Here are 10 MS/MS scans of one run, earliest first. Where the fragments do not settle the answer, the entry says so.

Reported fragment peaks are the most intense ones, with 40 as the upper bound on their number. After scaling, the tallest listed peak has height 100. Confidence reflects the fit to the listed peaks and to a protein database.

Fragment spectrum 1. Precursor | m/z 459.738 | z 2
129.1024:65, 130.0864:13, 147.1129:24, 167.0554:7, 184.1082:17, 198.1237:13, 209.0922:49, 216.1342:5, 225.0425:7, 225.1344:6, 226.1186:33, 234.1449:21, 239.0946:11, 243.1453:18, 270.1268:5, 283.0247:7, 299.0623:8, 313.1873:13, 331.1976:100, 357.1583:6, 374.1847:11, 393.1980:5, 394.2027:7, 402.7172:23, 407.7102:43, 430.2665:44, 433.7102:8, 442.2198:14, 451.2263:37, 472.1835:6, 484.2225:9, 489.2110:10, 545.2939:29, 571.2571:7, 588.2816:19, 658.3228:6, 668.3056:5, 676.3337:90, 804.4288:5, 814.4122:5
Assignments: [(147.1129, "y1 +K"), (234.1449, "y2 +S"), (331.1976, "y3 +P"), (430.2665, "y4 +V"), (545.2939, "y5 +D"), (676.3337, "y6 +M"), (804.4288, "y7 +K"), (402.7172, "y7²⁺"), (243.1453, "b2 +NK"), (374.1847, "b3 +M"), (489.2110, "b4 +D"), (588.2816, "b5 +V"), (129.1024, "y1-H2O"), (130.0864, "y1-NH3"), (216.1342, "y2-H2O"), (313.1873, "y3-H2O"), (658.3228, "y6-H2O"), (394.2027, "y7-NH3²⁺"), (225.1344, "b2-H2O"), (226.1186, "b2-NH3"), (357.1583, "b3-NH3"), (472.1835, "b4-NH3"), (571.2571, "b5-NH3"), (668.3056, "b6-NH3"), (451.2263, "precursor-NH3²⁺")]
Proposed sequence: NKMDVPSK
Posterior probability: 99%
PTMs: none
Bond coverage: 7 of 7

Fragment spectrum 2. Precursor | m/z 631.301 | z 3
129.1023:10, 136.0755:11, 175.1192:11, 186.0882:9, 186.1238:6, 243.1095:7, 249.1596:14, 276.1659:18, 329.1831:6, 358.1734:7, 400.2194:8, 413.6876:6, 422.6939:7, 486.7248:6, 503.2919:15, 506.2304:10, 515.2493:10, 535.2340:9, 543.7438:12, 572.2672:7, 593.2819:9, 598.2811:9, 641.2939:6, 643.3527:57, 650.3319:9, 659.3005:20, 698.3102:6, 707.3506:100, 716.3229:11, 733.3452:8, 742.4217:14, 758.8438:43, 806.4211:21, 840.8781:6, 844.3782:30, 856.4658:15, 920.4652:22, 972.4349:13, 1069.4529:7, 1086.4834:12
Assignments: [(175.1192, "y1 +R"), (276.1659, "y2 +T"), (503.2919, "y4 +NL"), (650.3319, "y5 +M[Oxidation]"), (707.3506, "y6 +G"), (806.4211, "y7 +V"), (920.4652, "y8 +N"), (329.1831, "b3 +KAE"), (400.2194, "b4 +A"), (515.2493, "b5 +D"), (572.2672, "b6 +G"), (659.3005, "b7 +S"), (716.3229, "b8 +G"), (844.3782, "b9 +Q"), (422.6939, "b9²⁺"), (972.4349, "b10 +Q"), (486.7248, "b10²⁺"), (1086.4834, "b11 +N"), (543.7438, "b11²⁺"), (593.2819, "b12²⁺ +V"), (186.1238, "y3-H2O²⁺"), (643.3527, "y6-CH4SO"), (742.4217, "y7-CH4SO"), (856.4658, "y8-CH4SO"), (641.2939, "b7-H2O"), (698.3102, "b8-H2O"), (413.6876, "b9-H2O²⁺"), (1069.4529, "b11-NH3"), (535.2340, "b11-NH3²⁺"), (186.0882, "internal-GQ"), (243.1095, "internal-QN")]
Proposed sequence: KAEADGSGQQNVGM[Oxidation]NLTR
Posterior probability: 99%
PTMs: oxidation on M14
Bond coverage: 14 of 17

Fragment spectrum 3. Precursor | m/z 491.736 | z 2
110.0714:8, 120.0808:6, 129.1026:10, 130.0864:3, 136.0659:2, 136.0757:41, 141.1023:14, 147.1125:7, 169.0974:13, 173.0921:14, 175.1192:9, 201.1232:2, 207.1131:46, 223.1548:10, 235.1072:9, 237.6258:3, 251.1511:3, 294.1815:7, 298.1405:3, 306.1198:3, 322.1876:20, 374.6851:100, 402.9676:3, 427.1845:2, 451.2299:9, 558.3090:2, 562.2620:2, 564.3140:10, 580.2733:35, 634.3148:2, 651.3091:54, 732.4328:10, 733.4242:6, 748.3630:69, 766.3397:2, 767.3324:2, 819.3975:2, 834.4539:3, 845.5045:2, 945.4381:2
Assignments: [(175.1192, "y1 +R"), (322.1876, "y2 +F"), (451.2299, "y3 +Q[Deamidated]"), (580.2733, "y4 +E"), (651.3091, "y5 +A"), (748.3630, "y6 +P"), (374.6851, "y6²⁺"), (819.3975, "y7 +A"), (235.1072, "b2 +YA"), (562.2620, "y4-H2O"), (207.1131, "a2"), (141.1023, "internal-AP-CO"), (169.0974, "internal-AP"), (298.1405, "internal-PAE"), (427.1845, "internal-PAEQ[Deamidated]"), (120.0808, "F immonium"), (136.0757, "Y immonium")]
Proposed sequence: YAPAEQ[Deamidated]FR
Posterior probability: 99%
PTMs: deamidation on Q6
Bond coverage: 7 of 7

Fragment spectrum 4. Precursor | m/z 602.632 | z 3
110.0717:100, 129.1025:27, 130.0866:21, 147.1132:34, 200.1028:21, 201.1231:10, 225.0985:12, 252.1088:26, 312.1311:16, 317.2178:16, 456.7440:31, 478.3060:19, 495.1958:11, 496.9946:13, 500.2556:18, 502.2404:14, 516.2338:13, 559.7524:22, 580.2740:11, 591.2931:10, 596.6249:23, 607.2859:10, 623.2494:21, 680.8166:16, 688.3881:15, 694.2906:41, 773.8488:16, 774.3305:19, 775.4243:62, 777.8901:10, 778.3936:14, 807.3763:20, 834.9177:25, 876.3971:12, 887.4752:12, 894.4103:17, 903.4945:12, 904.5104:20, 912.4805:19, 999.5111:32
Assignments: [(147.1132, "y1 +K"), (317.2178, "y3 +GL"), (688.3881, "y6 +IEE"), (775.4243, "y7 +S"), (912.4805, "y8 +H"), (456.7440, "y8²⁺"), (999.5111, "y9 +S"), (500.2556, "y9²⁺"), (777.8901, "y14²⁺"), (834.9177, "y15²⁺ +N"), (252.1088, "b2 +HN"), (495.1958, "b4 +N[Deamidated]Q"), (623.2494, "b5 +Q"), (312.1311, "b5²⁺"), (694.2906, "b6 +A"), (807.3763, "b7 +L"), (894.4103, "b8 +S"), (516.2338, "b9²⁺ +H"), (559.7524, "b10²⁺ +S"), (680.8166, "b12²⁺ +IE"), (773.8488, "b14²⁺ +EG"), (129.1025, "y1-H2O"), (130.0866, "y1-NH3"), (876.3971, "b8-H2O"), (607.2859, "b11-H2O²⁺"), (596.6249, "precursor-H2O³⁺"), (200.1028, "internal-QA"), (201.1231, "internal-LS"), (225.0985, "internal-SH"), (110.0717, "H immonium"), (778.3936, "y14²⁺ M+1")]
Proposed sequence: HNN[Deamidated]QQALSHSIEEGLK
Posterior probability: 60%
Alternative assignments: HNNQ[Deamidated]QALSHSIEEGLK, 35%
The fragments leave the site open.

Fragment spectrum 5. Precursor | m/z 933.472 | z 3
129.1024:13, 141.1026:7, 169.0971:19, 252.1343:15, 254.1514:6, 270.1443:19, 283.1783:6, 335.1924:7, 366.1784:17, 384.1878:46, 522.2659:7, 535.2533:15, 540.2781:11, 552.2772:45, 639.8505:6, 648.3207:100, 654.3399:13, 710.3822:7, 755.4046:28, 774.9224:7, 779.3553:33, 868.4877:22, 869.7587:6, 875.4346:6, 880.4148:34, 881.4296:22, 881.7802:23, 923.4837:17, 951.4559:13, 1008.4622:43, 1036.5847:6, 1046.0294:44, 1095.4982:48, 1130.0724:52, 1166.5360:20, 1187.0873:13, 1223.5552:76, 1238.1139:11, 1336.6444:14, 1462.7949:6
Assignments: [(335.1924, "y3 +TSK"), (648.3207, "y6 +PTD"), (779.3553, "y7 +M"), (880.4148, "y8 +T"), (951.4559, "y9 +A"), (1008.4622, "y10 +G"), (1095.4982, "y11 +S"), (1166.5360, "y12 +A"), (1223.5552, "y13 +G"), (1336.6444, "y14 +I"), (1046.0294, "y23²⁺"), (1130.0724, "y25²⁺ +PA"), (1187.0873, "y26²⁺ +N"), (254.1514, "b3 +GVP"), (540.2781, "b6 +ATN"), (522.2659, "b6-H2O"), (129.1024, "a2"), (141.1026, "internal-PA-CO"), (169.0971, "internal-PA"), (252.1343, "internal-PAT-H2O"), (270.1443, "internal-PAT"), (283.1783, "internal-PGK"), (384.1878, "internal-PATN"), (552.2772, "internal-PATNPA")]
Proposed sequence: GVPATNPAPGKGTGSGLIGASGATMPTDTSK
Posterior probability: 90%
PTMs: none
Bond coverage: 14 of 30

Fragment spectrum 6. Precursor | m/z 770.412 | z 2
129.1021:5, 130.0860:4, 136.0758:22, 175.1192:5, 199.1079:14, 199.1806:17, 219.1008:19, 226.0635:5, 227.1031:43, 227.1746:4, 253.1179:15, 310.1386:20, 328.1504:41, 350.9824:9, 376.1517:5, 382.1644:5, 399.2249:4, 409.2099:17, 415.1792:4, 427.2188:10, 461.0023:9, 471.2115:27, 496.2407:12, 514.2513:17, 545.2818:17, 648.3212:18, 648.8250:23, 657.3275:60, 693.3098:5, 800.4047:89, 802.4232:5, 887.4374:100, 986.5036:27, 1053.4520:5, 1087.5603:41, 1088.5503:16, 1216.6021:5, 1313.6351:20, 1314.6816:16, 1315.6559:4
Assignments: [(175.1192, "y1 +R"), (545.2818, "y4 +PSW"), (800.4047, "y7 +PSA"), (887.4374, "y8 +S"), (986.5036, "y9 +V"), (1087.5603, "y10 +T"), (1216.6021, "y11 +E"), (1313.6351, "y12 +P"), (657.3275, "y12²⁺"), (227.1746, "b2 +LL"), (648.3212, "y12-H2O²⁺"), (199.1806, "a2"), (199.1079, "internal-PE-CO"), (227.1031, "internal-PE"), (310.1386, "internal-PET-H2O"), (328.1504, "internal-PET"), (427.2188, "internal-PETV"), (514.2513, "internal-PETVS"), (648.8250, "y12-H2O²⁺ M+1")]
Proposed sequence: LLPETVSPSAPSWR
Posterior probability: 99%
PTMs: none
Bond coverage: 8 of 13

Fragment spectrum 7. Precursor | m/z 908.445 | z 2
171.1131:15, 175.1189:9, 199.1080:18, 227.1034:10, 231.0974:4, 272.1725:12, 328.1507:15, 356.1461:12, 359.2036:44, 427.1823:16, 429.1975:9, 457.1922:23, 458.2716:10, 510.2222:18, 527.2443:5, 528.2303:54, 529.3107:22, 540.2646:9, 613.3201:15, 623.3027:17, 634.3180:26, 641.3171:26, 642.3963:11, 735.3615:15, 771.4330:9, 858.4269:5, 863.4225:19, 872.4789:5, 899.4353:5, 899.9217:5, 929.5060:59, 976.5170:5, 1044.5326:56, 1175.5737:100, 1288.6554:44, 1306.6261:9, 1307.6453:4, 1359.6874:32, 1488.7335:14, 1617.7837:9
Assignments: [(175.1189, "y1 +R"), (272.1725, "y2 +P"), (359.2036, "y3 +S"), (458.2716, "y4 +V"), (529.3107, "y5 +A"), (642.3963, "y6 +I"), (771.4330, "y7 +E"), (872.4789, "y8 +T"), (929.5060, "y9 +G"), (1044.5326, "y10 +D"), (1175.5737, "y11 +M"), (1288.6554, "y12 +I"), (1359.6874, "y13 +A"), (1488.7335, "y14 +E"), (1617.7837, "y15 +Q[Deamidated]"), (199.1080, "b2 +TP"), (328.1507, "b3 +Q[Deamidated]"), (457.1922, "b4 +E"), (528.2303, "b5 +A"), (641.3171, "b6 +I"), (510.2222, "b5-H2O"), (623.3027, "b6-H2O"), (171.1131, "a2"), (429.1975, "a4"), (613.3201, "a6"), (899.4353, "precursor-H2O²⁺"), (899.9217, "precursor-NH3²⁺"), (227.1034, "internal-PQ[Deamidated]"), (231.0974, "internal-TE"), (356.1461, "internal-PQ[Deamidated]E"), (427.1823, "internal-PQ[Deamidated]EA"), (540.2646, "internal-PQ[Deamidated]EAI")]
Proposed sequence: TPQ[Deamidated]EAIMDGTEIAVSPR
Posterior probability: 99%
PTMs: deamidation on Q3
Bond coverage: 15 of 16

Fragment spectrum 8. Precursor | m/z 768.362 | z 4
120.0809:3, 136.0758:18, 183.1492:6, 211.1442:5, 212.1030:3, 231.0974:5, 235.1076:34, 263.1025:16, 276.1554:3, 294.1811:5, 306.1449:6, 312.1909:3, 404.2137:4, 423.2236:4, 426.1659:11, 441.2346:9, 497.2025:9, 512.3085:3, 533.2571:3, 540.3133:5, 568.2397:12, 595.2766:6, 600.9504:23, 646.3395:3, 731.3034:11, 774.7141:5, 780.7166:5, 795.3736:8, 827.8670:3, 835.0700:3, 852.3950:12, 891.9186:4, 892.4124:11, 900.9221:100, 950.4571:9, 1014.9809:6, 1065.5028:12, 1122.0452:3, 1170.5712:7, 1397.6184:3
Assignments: [(276.1554, "y2 +EK"), (404.2137, "y3 +Q"), (533.2571, "y4 +E"), (646.3395, "y5 +L"), (795.3736, "y14²⁺"), (852.3950, "y15²⁺ +N"), (900.9221, "y16²⁺ +P"), (600.9504, "y16³⁺"), (950.4571, "y17²⁺ +V"), (1014.9809, "y18²⁺ +E"), (1065.5028, "y19²⁺ +T"), (1122.0452, "y20²⁺ +L"), (1170.5712, "y21²⁺ +P"), (780.7166, "y21³⁺"), (835.0700, "y22³⁺ +Y"), (263.1025, "b2 +DF"), (426.1659, "b3 +Y"), (497.2025, "b4 +A"), (568.2397, "b5 +A"), (731.3034, "b6 +Y"), (891.9186, "y16-H2O²⁺"), (892.4124, "y16-NH3²⁺"), (235.1076, "a2"), (183.1492, "internal-PL-CO"), (211.1442, "internal-PL"), (212.1030, "internal-PN"), (231.0974, "internal-TE"), (294.1811, "internal-PLT-H2O"), (306.1449, "internal-YAA"), (312.1909, "internal-PLT"), (441.2346, "internal-PLTE"), (120.0809, "F immonium"), (136.0758, "Y immonium")]
Proposed sequence: DFYAAYPLTEVPNGSNEDRGEVLEQEK
Posterior probability: 99%
PTMs: none
Bond coverage: 16 of 26

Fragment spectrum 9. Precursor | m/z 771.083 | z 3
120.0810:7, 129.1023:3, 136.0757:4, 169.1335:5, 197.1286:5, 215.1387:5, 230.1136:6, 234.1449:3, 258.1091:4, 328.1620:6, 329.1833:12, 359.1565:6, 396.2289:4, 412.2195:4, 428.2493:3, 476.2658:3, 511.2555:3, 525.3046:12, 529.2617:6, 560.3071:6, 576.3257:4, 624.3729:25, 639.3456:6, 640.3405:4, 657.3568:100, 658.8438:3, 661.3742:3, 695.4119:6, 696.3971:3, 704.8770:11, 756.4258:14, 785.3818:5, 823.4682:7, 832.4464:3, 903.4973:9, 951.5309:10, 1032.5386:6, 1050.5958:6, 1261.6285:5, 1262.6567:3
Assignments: [(234.1449, "y2 +SK"), (560.3071, "y5 +PTQ"), (657.3568, "y6 +P"), (329.1833, "y6²⁺"), (756.4258, "y7 +V"), (903.4973, "y8 +F"), (1032.5386, "y9 +Q[Deamidated]"), (197.1286, "b2 +PV"), (412.2195, "b4 +SQ"), (525.3046, "b5 +L"), (624.3729, "b6 +V"), (695.4119, "b7 +A"), (823.4682, "b8 +Q"), (951.5309, "b9 +Q"), (1050.5958, "b10 +V"), (129.1023, "y1-H2O"), (639.3456, "y6-H2O"), (169.1335, "a2"), (230.1136, "internal-TQ"), (258.1091, "internal-QQ[Deamidated]"), (328.1620, "internal-AQQ"), (359.1565, "internal-TQQ[Deamidated]"), (428.2493, "internal-VSQL"), (511.2555, "internal-PPTQS"), (120.0810, "F immonium")]
Proposed sequence: PVSQLVAQQVTQQ[Deamidated]FVPPTQSK
Posterior probability: 95%
PTMs: deamidation on Q13
Bond coverage: 14 of 20

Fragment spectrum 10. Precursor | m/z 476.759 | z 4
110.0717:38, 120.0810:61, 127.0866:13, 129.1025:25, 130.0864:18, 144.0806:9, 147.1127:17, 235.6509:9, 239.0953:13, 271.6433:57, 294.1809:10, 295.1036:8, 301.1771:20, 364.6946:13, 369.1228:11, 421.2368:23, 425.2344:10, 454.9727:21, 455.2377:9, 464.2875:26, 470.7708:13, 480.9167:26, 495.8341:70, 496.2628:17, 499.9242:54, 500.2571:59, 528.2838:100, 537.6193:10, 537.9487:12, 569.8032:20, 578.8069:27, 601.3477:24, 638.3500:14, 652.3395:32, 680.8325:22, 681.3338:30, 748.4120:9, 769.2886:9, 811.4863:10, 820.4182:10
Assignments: [(147.1127, "y1 +K"), (294.1809, "y2 +F"), (464.2875, "y4 +GL"), (601.3477, "y5 +H"), (301.1771, "y5²⁺"), (748.4120, "y6 +F"), (425.2344, "y7²⁺ +T"), (271.6433, "b4²⁺"), (364.6946, "b6²⁺ +SV"), (421.2368, "b7²⁺ +I"), (470.7708, "b8²⁺ +V"), (528.2838, "b9²⁺ +D"), (578.8069, "b10²⁺ +T"), (652.3395, "b11²⁺ +F"), (480.9167, "b12³⁺ +H"), (499.9242, "b13³⁺ +G"), (537.6193, "b14³⁺ +L"), (129.1025, "y1-H2O"), (130.0864, "y1-NH3"), (569.8032, "b10-H2O²⁺"), (455.2377, "internal-FHGL"), (110.0717, "H immonium"), (120.0810, "F immonium"), (500.2571, "b13³⁺ M+1"), (537.9487, "b14³⁺ M+1")]
Proposed sequence: RRNDSVIVDTFHGLFK
Posterior probability: 90%
PTMs: none
Bond coverage: 11 of 15

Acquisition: The biological material was derived from Homo sapiens. Enzyme: trypsin. For these spectra the fragmentation method was HCD.